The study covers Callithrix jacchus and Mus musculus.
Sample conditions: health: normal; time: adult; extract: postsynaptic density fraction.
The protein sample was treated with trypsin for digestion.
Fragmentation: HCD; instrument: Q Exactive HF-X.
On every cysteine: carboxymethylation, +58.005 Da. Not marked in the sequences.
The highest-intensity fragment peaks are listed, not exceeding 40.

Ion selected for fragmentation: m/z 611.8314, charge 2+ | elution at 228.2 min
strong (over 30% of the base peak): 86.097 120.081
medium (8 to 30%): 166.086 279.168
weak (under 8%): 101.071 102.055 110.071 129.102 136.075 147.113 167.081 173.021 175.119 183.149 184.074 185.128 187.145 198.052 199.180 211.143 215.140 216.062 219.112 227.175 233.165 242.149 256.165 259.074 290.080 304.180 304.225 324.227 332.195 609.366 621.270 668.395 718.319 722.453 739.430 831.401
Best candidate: FALCQPLLLF
Conf.: 99%
Modified residues: only the fixed ones
Theoretical neutral mass: 1221.6468 Da
Precursor mass error: +1.2 ppm
Share of listed intensity explained: 74%
Observed mass: 1221.648 Da
Peptide ends: one end was not made by the enzyme
Assigned peaks:
86.097,immonium L/I
101.071,immonium Q
120.081,immonium F
166.086,y1
183.149,int(PL-CO)
185.128,int(AL)
199.180,int(LL-CO)
211.143,int(PL)
219.112,b2
227.175,int(LL)
279.168,y2
290.080,int(CQ)
324.227,int(PLL)
332.195,b3
621.270,b5
718.319,b6
831.401,b7